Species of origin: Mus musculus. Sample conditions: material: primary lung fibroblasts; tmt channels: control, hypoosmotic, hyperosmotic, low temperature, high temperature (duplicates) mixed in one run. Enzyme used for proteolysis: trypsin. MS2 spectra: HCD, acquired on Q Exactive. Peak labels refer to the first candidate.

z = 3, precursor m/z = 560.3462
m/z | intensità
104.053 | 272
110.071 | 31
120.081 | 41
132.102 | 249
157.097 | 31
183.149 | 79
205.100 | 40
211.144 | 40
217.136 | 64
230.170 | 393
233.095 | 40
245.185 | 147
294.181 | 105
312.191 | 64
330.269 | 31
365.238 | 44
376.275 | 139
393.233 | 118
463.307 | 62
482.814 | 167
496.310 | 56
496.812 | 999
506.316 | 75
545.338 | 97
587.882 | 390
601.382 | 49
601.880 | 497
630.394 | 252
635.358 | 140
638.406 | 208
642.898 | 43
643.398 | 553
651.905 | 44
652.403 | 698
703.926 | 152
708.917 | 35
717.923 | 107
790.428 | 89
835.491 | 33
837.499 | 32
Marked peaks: 132.102 = y1; 245.185 = y2; 393.233 = b1; 506.316 = b2; 635.358 = b3; 496.812 = b4^2+; 545.338 = b5^2+; 601.880 = b6^2+; 652.403 = b7^2+; 717.923 = b8^2+; 643.398 = b7-18^2+; 708.917 = b8-18^2+; 365.238 = a1; 183.149 = PI-28 internal; 205.100 = TM-28 internal; 211.144 = PI internal; 233.095 = TM internal; 294.181 = PIT-18 internal; 312.191 = PIT internal; 104.053 = immonium M; 230.170 = cleaved tag
Sequence: [TMT6plex]-YLEK[TMT6plex]PITMLL [99%]
Monoisotopic mass: 1678.0145 Da
Backbone bonds with an ion: 9 of 9
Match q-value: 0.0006
Protein match: Dihydrolipoyllysine-residue acetyltransferase component of pyruvate dehydrogenase complex, mitochondrial (Dlat, Q8BMF4)
Residues: 633-642
Species: Mus musculus
Neutral mass: 1678.017 Da